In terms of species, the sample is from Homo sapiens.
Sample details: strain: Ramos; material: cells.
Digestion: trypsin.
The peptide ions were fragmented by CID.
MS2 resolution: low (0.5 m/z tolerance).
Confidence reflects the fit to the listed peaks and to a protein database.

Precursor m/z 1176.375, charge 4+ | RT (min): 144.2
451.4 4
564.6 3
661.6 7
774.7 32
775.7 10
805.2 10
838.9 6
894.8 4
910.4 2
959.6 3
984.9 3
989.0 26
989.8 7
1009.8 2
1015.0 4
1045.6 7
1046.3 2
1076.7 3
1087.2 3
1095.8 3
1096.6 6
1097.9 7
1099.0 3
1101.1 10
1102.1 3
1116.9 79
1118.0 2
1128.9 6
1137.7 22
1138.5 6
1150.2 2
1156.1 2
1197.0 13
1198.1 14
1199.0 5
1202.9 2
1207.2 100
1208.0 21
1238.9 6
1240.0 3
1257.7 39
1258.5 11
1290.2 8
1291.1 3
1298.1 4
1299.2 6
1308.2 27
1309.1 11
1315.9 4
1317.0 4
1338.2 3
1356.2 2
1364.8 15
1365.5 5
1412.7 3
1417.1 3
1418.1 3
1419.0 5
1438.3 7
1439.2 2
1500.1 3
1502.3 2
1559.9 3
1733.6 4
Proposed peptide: [+304.2071]-ENIIPLLVTSNSDQFLTTPDGDEK[+304.2071]DITQDNSELK[+304.2071]
Assignment confidence: 90%
Alternative assignments: n/a
PTMs: a TMTpro tag on the N-terminus, a TMTpro tag on K24 and a TMTpro tag on K34 | Theoretical neutral mass: 4701.4694 Da | Bonds covered: 15 of 33 | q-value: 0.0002 | Source protein: Transmembrane anterior posterior transformation protein 1 homolog (TAPT1, Q6NXT6) | Location: 512-545 | Order taken from the database: E1-I3, P5-L6, S10-F15, L16-T17, T18-D22, E23-I26, N30-E32
Ion assignments: {"y1": 451.4, "y2": 564.6, "b3": 661.6, "b4": 774.7, "b4 isotope": 775.7, "y5": 894.8, "b6": 984.9, "b15++": 989.0, "y6": 1009.8, "y12++": 1015.0, "b17++": 1095.8, "b7": 1097.9, "b7 isotope": 1099.0, "y7": 1137.7, "y7 isotope": 1138.5, "b8": 1197.0, "y8": 1238.9, "y8 isotope": 1240.0, "b9": 1298.1}